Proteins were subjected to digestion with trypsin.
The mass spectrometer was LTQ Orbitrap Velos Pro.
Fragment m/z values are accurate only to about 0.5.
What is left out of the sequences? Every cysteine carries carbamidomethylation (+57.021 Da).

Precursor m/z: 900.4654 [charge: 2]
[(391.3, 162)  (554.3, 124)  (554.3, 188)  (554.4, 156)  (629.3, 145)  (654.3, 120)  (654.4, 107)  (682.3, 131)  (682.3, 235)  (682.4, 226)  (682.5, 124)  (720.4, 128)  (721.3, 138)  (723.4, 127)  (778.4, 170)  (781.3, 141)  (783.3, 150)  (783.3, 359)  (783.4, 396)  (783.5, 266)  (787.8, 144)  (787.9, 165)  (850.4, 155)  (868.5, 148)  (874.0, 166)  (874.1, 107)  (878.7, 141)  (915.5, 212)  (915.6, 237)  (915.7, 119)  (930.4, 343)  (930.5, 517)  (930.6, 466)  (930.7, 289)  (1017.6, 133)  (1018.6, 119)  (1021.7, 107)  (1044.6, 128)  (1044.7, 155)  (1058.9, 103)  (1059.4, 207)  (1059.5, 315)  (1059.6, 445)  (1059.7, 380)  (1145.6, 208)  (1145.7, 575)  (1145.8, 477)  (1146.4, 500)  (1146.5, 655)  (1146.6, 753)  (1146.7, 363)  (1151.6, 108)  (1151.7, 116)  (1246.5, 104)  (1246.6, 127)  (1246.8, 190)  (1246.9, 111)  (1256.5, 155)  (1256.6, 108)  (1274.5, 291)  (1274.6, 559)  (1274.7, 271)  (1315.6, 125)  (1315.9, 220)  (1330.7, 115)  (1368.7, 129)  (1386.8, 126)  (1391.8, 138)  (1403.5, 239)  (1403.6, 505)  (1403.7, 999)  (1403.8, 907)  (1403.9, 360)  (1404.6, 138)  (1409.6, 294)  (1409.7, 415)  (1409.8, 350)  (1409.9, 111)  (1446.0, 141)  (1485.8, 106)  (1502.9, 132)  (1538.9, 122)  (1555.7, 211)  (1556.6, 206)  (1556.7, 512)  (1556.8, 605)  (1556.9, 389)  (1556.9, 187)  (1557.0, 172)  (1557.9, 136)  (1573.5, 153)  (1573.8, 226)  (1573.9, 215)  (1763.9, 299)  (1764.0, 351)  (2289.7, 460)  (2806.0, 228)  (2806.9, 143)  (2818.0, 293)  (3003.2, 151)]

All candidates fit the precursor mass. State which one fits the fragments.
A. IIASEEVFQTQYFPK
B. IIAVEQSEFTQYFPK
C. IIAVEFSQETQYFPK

Answer: B (IIAVEQSEFTQYFPK). b and y ions that find a matching peak: 12 for A, 17 for B and 13 for C.

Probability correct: 0.99
Fragment annotation: y11 (1403.7), y9 (1146.6), b13 (1556.8), y10 (1274.6), y7 (930.5), y8 (1059.6), b12 (1409.7), y6 (783.4), y5 (682.3), y13 (1573.8), b11 (1246.8), y4 (554.3), y13-H2O++ (778.4), y3 (391.3), b12-H2O (1391.8), b9 (1017.6), y12 (1502.9), b7-H2O (723.4), b13-H2O (1538.9), b6 (654.3), y10-H2O (1256.6), y12-NH3 (1485.8)